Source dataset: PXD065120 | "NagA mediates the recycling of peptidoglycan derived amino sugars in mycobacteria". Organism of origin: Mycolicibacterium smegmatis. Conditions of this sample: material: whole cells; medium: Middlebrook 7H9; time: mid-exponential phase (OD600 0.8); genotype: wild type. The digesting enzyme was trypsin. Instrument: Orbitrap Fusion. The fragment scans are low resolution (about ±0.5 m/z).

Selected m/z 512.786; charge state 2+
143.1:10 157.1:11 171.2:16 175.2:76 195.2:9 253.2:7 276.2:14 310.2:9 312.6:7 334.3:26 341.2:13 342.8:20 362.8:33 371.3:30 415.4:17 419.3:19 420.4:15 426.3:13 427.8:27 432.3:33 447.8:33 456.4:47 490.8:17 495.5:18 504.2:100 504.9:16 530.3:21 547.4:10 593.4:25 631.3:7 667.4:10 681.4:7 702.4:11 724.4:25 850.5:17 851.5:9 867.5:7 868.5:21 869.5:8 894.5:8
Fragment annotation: 175.2 (y_1), 432.3 (y_3), 547.4 (y_4), 342.8 (y_5++), 371.3 (y_6++), 427.8 (y_7++), 456.4 (y_8++), 171.2 (b_2), 341.2 (b_4), 593.4 (b_6), 850.5 (b_8), 157.1 (y_1-H2O), 415.4 (y_3-NH3), 530.3 (y_4-NH3), 667.4 (y_5-NH3), 724.4 (y_6-NH3), 894.5 (y_8-NH3), 143.1 (a_2), 504.2 (precursor-H2O++), 851.5 (b_8 M+1)
Possible peptides: {"LGLGHDTRR": "99%"}
Chemical formula: C42H73N17O13; Share of listed intensity explained: 64%; Cleavages seen: 7 of 8; Neutral mass: 1023.557 Da; Order taken from the database: T7-R8